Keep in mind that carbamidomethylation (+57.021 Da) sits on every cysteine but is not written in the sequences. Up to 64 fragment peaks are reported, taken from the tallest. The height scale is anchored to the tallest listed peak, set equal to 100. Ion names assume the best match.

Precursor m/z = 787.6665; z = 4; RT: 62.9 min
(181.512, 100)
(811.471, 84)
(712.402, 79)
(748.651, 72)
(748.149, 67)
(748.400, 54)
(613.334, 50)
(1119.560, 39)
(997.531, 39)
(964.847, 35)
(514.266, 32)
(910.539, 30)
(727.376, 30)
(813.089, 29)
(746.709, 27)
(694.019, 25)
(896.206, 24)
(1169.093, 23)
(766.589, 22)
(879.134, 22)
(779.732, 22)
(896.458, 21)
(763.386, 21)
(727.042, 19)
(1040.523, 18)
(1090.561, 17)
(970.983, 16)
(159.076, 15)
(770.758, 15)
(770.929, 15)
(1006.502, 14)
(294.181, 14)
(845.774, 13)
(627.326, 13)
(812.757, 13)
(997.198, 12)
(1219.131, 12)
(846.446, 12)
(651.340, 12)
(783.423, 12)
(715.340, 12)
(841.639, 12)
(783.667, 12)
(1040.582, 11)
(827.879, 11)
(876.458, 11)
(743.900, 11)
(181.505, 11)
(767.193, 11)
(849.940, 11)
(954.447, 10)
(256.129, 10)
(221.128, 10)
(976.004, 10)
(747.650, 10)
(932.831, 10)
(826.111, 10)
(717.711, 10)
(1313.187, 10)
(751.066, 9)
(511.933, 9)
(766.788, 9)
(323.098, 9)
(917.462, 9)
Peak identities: y2 = 294.181, y4 = 514.266, y5 = 613.334, y6 = 712.402, y7 = 811.471, y8 = 910.539, y24 2+ = 1313.187, y27 3+ = 964.847, y28 3+ = 997.198, y28 4+ = 748.149, b2 = 159.076, b3 = 256.129, b22 2+ = 1119.560, b22 3+ = 746.709, b23 2+ = 1169.093, b23 3+ = 779.732, b24 3+ = 812.757, b25 3+ = 845.774, y28 4+ M+1 = 748.400, y28 4+ M+2 = 748.651, b24 3+ M+1 = 813.089, y28 3+ M+1 = 997.531
Possible sequences:
1. TGPPAVTVEDADKLKSLEADAEVVVVGYFK (fairly high, 90%)
Bonds covered: 9 of 29 | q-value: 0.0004 | Observed mass: 3146.637 Da

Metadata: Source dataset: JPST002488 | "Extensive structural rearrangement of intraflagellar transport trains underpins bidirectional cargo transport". Taxon: Chlamydomonas reinhardtii. Recorded for this sample: strain: CC-4422 (dhc1b-3, mt+); genotype: dhc1b-3 temperature-sensitive dynein-2 heavy chain mutant; material: cilia; treatment: 34 °C for 10 hours, in situ DSSO cross-linking; medium: Tris-acetate-phosphate (TAP); extract: DSSO cross-linked peptides, size exclusion chromatography fraction; fraction: SEC A4. The peptides come from proteins digested with trypsin. Source instrument: Orbitrap Eclipse.